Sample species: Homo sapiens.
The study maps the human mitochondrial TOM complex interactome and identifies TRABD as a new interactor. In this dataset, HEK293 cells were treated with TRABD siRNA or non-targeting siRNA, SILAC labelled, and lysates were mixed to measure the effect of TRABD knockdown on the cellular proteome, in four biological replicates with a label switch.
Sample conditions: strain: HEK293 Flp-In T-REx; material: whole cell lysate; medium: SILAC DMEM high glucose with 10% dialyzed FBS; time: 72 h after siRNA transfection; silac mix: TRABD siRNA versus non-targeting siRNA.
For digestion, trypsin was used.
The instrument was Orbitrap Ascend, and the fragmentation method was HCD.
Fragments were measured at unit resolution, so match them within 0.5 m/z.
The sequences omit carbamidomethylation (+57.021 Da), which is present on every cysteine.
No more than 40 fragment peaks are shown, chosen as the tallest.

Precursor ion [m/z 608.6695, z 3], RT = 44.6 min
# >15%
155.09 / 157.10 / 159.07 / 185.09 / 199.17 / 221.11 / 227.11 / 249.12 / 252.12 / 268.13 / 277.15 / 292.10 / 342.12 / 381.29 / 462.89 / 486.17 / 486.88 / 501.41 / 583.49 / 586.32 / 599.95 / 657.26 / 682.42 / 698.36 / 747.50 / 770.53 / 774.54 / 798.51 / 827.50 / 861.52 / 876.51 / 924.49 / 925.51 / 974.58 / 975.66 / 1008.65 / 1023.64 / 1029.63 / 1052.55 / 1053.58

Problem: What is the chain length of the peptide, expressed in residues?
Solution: Number of residues: 16.

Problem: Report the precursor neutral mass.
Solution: Result 1822.987 Da; calc: (m/z − 1.00728) × 3.

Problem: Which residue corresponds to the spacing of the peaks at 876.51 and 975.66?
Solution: The difference is 99.15, which corresponds to valine (V), residue mass 99.07.

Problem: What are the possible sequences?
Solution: YIAIVSTTVETK(+8)EPEK(+8)
Match confidence: 99%
Close rivals: none

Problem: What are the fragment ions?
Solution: a2 249.12; y14^2 774.54; y1 155.09; y12^2 682.42; b2 277.15; y7 876.51; y6 747.50; y8 975.66; y3 381.29

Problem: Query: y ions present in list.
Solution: y1, y3, y6, y7, y8, y12 and y14.

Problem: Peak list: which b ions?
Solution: b2.

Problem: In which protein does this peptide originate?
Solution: Rab GDP dissociation inhibitor beta (GDI2, P50395), residues 349 to 364.

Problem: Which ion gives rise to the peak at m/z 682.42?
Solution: At m/z 682.42: y12^2, corresponding to the last 12 residues (VSTTVETKEPEK), charge 2+.